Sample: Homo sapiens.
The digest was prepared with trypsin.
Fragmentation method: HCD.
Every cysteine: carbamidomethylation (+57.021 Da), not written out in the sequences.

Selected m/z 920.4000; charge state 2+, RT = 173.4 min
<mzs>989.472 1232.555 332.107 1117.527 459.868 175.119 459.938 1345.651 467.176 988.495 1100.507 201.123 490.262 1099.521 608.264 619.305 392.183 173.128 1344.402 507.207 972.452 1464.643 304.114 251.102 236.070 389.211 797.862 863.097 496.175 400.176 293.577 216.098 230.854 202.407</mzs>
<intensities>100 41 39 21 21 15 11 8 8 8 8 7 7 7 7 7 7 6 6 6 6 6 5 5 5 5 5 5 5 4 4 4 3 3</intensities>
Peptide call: TDDYLDQPCLETVN(deam)R
Assignment confidence: good, 90%
Modifications: deamidation on N14
Formula: C76H118N20O31S
Error: -7.5 ppm
Matched intensity: 75%
Bond coverage: 9 of 14
Species: Homo sapiens
Explained peaks: internal TV-CO (173.128); y1 (175.119); internal TV (201.123); a3 (304.114); b3 (332.107); y3 (389.211); internal DYL (392.183); y4 (490.262); internal DDYL (507.207); b5 (608.264); y5 (619.305); y8-NH3 (972.452); y8 (989.472); y9-H2O (1099.521); y9-NH3 (1100.507); y9 (1117.527); y10 (1232.555); y11 (1345.651)